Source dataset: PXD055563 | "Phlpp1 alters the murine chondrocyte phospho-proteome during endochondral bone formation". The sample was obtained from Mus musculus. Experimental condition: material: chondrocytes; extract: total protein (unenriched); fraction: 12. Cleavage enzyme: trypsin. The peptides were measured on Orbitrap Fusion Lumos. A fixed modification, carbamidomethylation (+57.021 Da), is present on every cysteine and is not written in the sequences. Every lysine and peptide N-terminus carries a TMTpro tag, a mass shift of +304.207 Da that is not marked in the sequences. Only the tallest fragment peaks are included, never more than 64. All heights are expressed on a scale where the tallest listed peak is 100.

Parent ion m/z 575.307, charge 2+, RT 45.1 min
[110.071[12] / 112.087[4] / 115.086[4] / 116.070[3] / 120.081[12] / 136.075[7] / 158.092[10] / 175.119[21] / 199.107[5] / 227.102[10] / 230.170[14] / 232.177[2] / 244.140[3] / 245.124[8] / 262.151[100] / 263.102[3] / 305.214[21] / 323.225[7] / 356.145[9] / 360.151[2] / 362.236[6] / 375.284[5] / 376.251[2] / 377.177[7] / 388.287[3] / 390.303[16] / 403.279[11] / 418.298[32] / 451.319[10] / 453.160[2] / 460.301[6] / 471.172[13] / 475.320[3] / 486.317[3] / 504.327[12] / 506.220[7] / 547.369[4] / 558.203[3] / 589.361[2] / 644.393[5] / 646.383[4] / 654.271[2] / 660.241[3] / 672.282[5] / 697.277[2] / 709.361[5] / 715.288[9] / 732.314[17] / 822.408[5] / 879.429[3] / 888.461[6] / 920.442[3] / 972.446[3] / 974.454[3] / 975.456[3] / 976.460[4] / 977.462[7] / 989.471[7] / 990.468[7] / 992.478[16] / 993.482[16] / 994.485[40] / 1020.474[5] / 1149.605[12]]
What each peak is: imm(R-17) 112.087 | y1-17 158.092 | y1 175.119 | internal PE-28 199.107 | internal PE 227.102 | y2-18 244.140 | y2-17 245.124 | y2 262.151 | intact tag 305.214 | internal PEE 356.145 | y3-17 360.151 | y3 377.177 | a1 390.303 | b1 418.298 | internal PEED 471.172 | y4 506.220 | internal PEEDS 558.203 | b3 644.393 | y6-17 715.288 | y6 732.314 | b5 888.461 | precursor 1149.605
Ranked matches:
- LPEEDSR - 99%
Modifications: only the fixed ones | Formula: C42[13C]7H81N11[15N]2O18 | Monoisotopic mass: 1148.5998 Da | Matched intensity: 54% | Observed mass: 1148.599 Da | Order taken from the database: P2-E3